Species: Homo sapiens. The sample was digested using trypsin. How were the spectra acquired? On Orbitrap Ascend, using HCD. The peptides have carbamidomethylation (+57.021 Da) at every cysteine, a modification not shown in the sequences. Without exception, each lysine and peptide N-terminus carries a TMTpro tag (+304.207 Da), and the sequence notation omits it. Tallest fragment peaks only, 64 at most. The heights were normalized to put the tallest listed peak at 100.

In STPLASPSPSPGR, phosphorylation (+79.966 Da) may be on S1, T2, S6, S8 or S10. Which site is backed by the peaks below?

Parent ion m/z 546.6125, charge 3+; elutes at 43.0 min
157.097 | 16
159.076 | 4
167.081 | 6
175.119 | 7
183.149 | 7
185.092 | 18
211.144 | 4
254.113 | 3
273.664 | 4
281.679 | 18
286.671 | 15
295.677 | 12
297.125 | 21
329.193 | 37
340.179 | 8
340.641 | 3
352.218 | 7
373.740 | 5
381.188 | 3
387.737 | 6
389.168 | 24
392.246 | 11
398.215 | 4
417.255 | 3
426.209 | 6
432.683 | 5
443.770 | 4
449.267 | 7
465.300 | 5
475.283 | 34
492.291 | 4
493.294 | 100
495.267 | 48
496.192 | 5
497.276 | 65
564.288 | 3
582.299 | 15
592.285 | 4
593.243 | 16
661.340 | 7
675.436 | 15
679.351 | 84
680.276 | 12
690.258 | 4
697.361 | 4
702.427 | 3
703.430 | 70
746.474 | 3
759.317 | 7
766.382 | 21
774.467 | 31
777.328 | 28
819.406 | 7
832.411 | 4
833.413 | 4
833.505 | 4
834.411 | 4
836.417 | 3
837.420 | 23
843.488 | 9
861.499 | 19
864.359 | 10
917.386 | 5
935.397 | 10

The modified site is S10, giving STPLASPSPS(ph)PGR. The evidence from y5++ at 297.125, y4 at 496.192 and y5 at 593.243 fits S10 and not S8. Judged by y5++ at 297.125, y7++ at 389.168 and y7 at 777.328, the fit is to S10 and not to S6. There is a fit between b2 at 493.294, b4 at 703.430 and b5 at 774.467 and S10, and none between b2 at 493.294, b4 at 703.430 and b5 at 774.467 and T2.

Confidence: 0.99
Fragment ions: 157.097 is internal SP-CO | 159.076 is internal AS | 167.081 is internal SP-H2O | 175.119 is y1 | 183.149 is internal PL-CO | 185.092 is internal SP | 211.144 is internal PL | 297.125 is y5++ | 329.193 is y3 | 340.179 is y7-H3PO4++ | 340.641 is y6++ | 389.168 is y7++ | 392.246 is b1 | 398.215 is y4-H3PO4 | 432.683 is y8++ | 465.300 is a2 | 475.283 is b2-H2O | 493.294 is b2 | 495.267 is y5-H3PO4 | 496.192 is y4 | 582.299 is y6-H3PO4 | 593.243 is y5 | 675.436 is a4 | 679.351 is y7-H3PO4 | 680.276 is y6 | 703.430 is b4 | 746.474 is a5 | 759.317 is y7-H2O | 766.382 is y8-H3PO4 | 774.467 is b5 | 777.328 is y7 | 833.505 is a6 | 837.420 is y9-H3PO4 | 843.488 is b6-H2O | 861.499 is b6 | 864.359 is y8 | 917.386 is y9-H2O | 935.397 is y9